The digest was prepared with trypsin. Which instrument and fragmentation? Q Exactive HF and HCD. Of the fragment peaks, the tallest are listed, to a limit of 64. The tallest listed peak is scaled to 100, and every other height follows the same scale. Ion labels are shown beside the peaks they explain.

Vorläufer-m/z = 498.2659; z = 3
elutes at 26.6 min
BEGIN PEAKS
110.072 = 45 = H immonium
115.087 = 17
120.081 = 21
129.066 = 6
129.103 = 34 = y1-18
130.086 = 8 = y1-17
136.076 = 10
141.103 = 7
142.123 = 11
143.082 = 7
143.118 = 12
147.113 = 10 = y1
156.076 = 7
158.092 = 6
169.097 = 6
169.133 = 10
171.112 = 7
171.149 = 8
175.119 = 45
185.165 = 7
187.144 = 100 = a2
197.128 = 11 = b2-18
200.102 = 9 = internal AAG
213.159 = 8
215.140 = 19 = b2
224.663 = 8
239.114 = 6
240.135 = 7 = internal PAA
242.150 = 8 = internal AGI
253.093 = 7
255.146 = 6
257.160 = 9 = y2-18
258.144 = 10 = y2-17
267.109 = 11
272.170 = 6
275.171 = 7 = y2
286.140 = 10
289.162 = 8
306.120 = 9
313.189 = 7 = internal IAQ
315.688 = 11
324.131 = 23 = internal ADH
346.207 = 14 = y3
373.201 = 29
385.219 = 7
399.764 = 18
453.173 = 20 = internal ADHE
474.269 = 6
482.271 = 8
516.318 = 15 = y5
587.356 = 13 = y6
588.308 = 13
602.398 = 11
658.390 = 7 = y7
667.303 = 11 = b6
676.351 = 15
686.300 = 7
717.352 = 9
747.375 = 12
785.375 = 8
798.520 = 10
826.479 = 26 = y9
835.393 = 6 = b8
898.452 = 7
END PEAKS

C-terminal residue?
Lysine, K.

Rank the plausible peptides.
TLADHEPAAAGIAQK
How sure: very high